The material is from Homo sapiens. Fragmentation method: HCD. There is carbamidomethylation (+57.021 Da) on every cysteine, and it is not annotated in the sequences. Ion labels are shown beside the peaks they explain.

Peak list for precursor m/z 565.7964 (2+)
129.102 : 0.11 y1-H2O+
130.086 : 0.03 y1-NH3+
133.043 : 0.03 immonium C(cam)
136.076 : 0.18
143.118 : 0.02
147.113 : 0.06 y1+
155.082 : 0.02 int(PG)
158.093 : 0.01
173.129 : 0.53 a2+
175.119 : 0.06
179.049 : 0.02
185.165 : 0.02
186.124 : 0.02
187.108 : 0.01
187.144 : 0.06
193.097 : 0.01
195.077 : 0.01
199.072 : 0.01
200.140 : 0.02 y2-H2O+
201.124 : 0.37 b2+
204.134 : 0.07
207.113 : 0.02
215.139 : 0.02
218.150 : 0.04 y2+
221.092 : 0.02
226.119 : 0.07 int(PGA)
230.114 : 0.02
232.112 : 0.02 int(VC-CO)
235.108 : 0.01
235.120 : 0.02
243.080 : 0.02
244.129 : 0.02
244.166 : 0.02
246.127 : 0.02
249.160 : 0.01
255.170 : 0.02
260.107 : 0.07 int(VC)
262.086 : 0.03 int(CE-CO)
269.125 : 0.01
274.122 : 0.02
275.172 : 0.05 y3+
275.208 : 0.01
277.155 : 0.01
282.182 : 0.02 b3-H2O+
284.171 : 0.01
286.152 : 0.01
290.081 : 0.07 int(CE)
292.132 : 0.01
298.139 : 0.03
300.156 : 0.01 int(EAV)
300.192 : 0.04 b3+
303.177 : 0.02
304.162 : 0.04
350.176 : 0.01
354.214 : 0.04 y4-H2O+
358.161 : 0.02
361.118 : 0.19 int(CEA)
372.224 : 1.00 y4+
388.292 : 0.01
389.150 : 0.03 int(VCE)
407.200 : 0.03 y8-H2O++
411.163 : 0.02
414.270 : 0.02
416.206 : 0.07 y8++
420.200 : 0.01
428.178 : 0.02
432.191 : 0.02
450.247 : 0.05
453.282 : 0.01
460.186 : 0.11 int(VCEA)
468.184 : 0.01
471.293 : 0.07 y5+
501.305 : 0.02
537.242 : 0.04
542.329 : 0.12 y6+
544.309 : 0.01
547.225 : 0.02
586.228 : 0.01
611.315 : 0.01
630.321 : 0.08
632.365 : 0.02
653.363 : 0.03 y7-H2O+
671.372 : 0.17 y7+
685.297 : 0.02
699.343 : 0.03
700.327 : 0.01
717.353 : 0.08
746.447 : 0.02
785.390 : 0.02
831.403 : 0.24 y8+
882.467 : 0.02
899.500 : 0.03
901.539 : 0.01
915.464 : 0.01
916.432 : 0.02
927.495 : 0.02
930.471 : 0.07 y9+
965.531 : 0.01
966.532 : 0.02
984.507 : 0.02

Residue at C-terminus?
Lysine, i.e. K.

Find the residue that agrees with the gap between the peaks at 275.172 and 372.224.
Difference 97.052, in line with proline (P) (residue mass 97.053).

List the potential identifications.
SLVCEAVPGAK [0.99]

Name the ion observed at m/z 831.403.
The peak at m/z 831.403 is y8+: the last 8 residues (CEAVPGAK), charge 1+.

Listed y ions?
y1, y2, y3, y4, y5, y6, y7, y8 and y9.

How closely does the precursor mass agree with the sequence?
The mass error is -1.7 ppm, as the calculated m/z is 565.7973.

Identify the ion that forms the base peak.
What appears at m/z 372.224 is y4+, namely the last 4 residues (PGAK), charge 1+.